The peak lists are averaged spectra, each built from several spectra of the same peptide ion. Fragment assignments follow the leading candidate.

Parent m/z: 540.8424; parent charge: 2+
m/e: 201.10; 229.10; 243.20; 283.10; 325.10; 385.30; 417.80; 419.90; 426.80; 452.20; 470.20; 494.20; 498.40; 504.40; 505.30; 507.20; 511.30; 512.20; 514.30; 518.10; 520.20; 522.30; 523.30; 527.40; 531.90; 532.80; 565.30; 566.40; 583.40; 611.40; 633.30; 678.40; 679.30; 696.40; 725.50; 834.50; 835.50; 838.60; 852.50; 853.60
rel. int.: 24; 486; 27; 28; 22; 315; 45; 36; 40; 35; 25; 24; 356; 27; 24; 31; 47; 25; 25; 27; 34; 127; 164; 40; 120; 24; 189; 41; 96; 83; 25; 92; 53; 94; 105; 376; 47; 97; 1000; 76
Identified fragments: y2 at 229.10, y3 at 385.30, y4 at 498.40, y5 at 611.40, y6 at 725.50, y7 at 838.60, y7++ at 419.90, b2 at 243.20, b4 at 470.20, b5 at 583.40, b6 at 696.40, b7 at 852.50, b4-H2O at 452.20, b5-H2O at 565.30, b6-H2O at 678.40, b7-H2O at 834.50, precursor-H2O++ at 531.90, b6-H2O iso1 at 679.30, b7 iso1 at 853.60
Proposed peptides:
* EILNLLRPL | confident
PTMs: none | Calculated mass: 1079.6703 Da | Source protein: Sulfite reductase [NADPH] subunit beta (sir1, Q1K9C2) | Location: 1420-1428 | Species: Schizosaccharomyces pombe

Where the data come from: Sample: Schizosaccharomyces pombe. How were the ions fragmented? By CID. Expect fragment mass errors of up to 0.5 m/z.